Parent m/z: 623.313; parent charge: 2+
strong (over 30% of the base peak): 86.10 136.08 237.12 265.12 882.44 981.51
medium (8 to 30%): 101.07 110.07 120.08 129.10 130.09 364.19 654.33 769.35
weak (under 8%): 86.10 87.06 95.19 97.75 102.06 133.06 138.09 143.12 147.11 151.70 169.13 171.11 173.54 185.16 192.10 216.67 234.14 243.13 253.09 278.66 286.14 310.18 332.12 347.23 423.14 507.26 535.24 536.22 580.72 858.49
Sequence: TYVIDFC[Carbamidomethyl]LSK
Assignment confidence: high
Alternative assignments: nothing close
Mods: carbamidomethylation on C7 | Formula: C57H88N12O17S | Explained intensity: 83% | Backbone bonds with an ion: 8 of 9 | Protein: DUF4476 domain-containing protein (SAMN05444388_11121, A0A1M5T7S6) | Location: 53-62 | Observed mass: 1244.611 Da
Peak labels: 147.11 y1, 234.14 y2, 347.23 y3, 507.26 y4, 654.33 y5, 769.35 y6, 882.44 y7, 981.51 y8, 265.12 b2, 364.19 b3, 129.10 y1-H2O, 130.09 y1-NH3, 237.12 a2, 423.14 int. DFC[Carbamidomethyl], 536.22 int. IDFC[Carbamidomethyl], 86.10 imm(L/I), 120.08 imm(F), 136.08 imm(Y)

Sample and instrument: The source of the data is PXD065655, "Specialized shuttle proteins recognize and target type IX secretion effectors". Sample from Flavobacterium johnsoniae. Sample conditions: strain: CJ1827 (streptomycin-resistant derivative of ATCC 17061); material: cell lysate; medium: Casitone Yeast Extract (CYE); extract: anti-GFP co-immunoprecipitation after DSSO cross-linking. Digestion was done with trypsin. Tandem mass spectra were obtained on Q Exactive Plus. Where isotope peaks gave a fragment's charge, it was converted to its singly charged m/z.